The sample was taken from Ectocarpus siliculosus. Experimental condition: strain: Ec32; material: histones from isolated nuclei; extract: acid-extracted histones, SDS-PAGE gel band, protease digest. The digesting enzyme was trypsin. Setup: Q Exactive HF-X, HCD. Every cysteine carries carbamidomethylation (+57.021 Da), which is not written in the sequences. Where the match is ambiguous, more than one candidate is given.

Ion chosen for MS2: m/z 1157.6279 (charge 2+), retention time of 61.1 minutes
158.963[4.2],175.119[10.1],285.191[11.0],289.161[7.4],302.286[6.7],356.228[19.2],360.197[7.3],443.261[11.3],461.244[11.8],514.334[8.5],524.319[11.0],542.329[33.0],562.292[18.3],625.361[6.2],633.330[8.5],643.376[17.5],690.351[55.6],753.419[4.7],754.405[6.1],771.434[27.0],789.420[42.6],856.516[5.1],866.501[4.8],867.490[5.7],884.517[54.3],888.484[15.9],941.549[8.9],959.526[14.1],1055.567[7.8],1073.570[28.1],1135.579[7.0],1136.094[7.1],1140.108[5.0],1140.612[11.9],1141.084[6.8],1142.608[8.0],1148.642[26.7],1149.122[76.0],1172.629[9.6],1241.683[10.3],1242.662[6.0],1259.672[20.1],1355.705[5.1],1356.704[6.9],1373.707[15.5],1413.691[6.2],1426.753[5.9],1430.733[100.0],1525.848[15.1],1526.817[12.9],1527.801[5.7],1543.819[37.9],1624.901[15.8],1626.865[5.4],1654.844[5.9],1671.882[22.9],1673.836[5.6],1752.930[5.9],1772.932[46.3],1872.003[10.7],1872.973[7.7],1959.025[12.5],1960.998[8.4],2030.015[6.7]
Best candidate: KGVASVTQIGNSVNAVVGATTANR
Confidence: very high
Also possible: none in contention
Chemical formula: C96H168N32O34; Error: +0.5 ppm; Matched intensity: 86%; Cleavages seen: 21 of 23; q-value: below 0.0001; Measured neutral mass: 2313.241 Da
Peak assignments: 1430.73 (y15), 1149.12 (p-NH3^2), 690.35 (y7), 884.52 (b9), 1772.93 (y18), 789.42 (y8), 1543.82 (y16), 542.33 (b6), 1073.57 (y11), 771.43 (b8), 1671.88 (y17), 1259.67 (y13), 356.23 (b4), 562.29 (y5), 643.38 (b7), 888.48 (y9), 1624.90 (b17), 1373.71 (y14), 1525.85 (b16), 959.53 (y10), 1959.03 (y20), 461.24 (y4), 443.26 (b5), 285.19 (b3), 524.32 (b6-H2O), 1872.00 (y19), 1241.68 (b13), 175.12 (y1), 1172.63 (y12), 941.55 (b10), 514.33 (a6), 633.33 (y6), 1142.61 (b12), 1055.57 (b11), 289.16 (y2), 360.20 (y3), 1356.70 (y14-NH3), 625.36 (b7-H2O), 1413.69 (y15-NH3), 754.41 (b8-NH3), 1654.84 (y17-NH3), 1426.75 (b15), 867.49 (b9-NH3), 1355.71 (b14), 866.50 (b9-H2O), 753.42 (b8-H2O)